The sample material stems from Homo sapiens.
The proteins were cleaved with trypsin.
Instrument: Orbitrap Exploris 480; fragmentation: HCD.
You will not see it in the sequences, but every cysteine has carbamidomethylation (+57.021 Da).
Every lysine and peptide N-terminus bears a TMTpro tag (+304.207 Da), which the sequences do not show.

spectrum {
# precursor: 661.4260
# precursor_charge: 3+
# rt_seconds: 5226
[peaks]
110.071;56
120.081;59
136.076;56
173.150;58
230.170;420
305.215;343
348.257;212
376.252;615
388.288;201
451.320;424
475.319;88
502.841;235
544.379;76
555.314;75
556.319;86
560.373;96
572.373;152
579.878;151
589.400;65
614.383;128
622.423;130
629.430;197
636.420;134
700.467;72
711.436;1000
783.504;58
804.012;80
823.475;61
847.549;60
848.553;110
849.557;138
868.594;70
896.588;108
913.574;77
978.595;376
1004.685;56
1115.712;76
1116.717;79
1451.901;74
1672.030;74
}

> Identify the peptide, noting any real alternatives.
  APVKPGIPYK (0.99)

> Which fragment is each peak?
451.320	y1
614.383	y2
711.436	y3
978.595	y6
804.012	y9(2+)
376.252	b1
572.373	b3
502.841	b4(2+)
579.878	b6(2+)
636.420	b7(2+)
348.257	a1
544.379	a3
629.430	int. PVK
700.467	int. KPGI
783.504	int. PVKPG
896.588	int. PVKPGI
136.076	imm Y
305.215	whole tag

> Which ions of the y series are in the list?
y1, y2, y3, y6 and y9.

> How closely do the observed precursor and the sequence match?
The calculated m/z is 661.4255, so the error is +0.8 ppm.